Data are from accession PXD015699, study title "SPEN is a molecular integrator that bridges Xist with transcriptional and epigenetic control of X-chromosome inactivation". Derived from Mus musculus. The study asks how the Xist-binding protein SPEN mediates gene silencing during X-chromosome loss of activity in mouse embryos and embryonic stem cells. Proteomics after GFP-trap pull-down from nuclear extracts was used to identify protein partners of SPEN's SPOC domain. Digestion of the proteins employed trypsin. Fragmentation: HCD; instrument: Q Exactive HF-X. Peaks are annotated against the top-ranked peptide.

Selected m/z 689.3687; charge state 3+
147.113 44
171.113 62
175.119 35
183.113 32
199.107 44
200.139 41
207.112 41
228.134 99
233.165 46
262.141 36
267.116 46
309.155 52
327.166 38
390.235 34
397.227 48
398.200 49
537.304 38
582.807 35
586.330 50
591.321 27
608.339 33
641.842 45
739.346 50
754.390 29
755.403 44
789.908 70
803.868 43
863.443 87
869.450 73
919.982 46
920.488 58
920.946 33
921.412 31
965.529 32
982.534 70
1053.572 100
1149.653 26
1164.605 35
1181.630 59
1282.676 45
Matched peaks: y1 175.12, y12++ 754.39, y13++ 789.91, y14++ 863.44, y15++ 919.98, b3 228.13, a3 200.14, y15++ isotope 920.49
Peptide call: AGVLFAEDQAKDLLEKYR - 0.90
Mods: none; Molecular formula: C93H148N24O29; Precursor mass error: -0.1 ppm; Backbone bonds with an ion: 5 of 17; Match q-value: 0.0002; Source protein: Processing of 1, ribonuclease P/MRP family, (S. cerevisiae) (Pop1, Q8K205); Order not shown by the fragments: A1-V3, E7-Y17